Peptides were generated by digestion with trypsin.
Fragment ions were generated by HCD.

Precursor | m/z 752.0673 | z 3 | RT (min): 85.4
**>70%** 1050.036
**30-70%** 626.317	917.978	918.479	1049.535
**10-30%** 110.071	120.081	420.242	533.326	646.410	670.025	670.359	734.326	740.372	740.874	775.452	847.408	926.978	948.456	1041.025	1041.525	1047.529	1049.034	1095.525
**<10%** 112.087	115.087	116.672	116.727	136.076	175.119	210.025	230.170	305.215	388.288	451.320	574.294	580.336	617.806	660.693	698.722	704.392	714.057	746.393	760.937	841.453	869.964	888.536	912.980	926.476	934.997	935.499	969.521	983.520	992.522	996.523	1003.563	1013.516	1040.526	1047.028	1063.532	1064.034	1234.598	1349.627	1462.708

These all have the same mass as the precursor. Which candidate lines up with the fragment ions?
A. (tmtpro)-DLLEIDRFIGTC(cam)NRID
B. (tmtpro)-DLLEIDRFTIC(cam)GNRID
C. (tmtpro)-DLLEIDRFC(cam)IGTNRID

B = (tmtpro)-DLLEIDRFTIC(cam)GNRID.

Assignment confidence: secure
Peak assignments:
imm R-NH3	112.087
imm F	120.081
cleaved tag	305.215
b1	420.242
b2	533.326
y5	574.294
b7²⁺	580.336
y10-NH3²⁺	617.806
y10²⁺	626.317
b3	646.410
b9²⁺	704.392
y6	734.326
y12²⁺	740.372
y12²⁺ M+1	740.874
parent-NH3³⁺	746.393
b10²⁺	760.937
b4	775.452
y7	847.408
b5	888.536
y15²⁺	917.978
y15²⁺ M+1	918.479
b13²⁺	926.476
b13²⁺ M+1	926.978
y8	948.456
b6	1003.563
y9	1095.525
y10-NH3	1234.598
y11-NH3	1349.627
y12-NH3	1462.708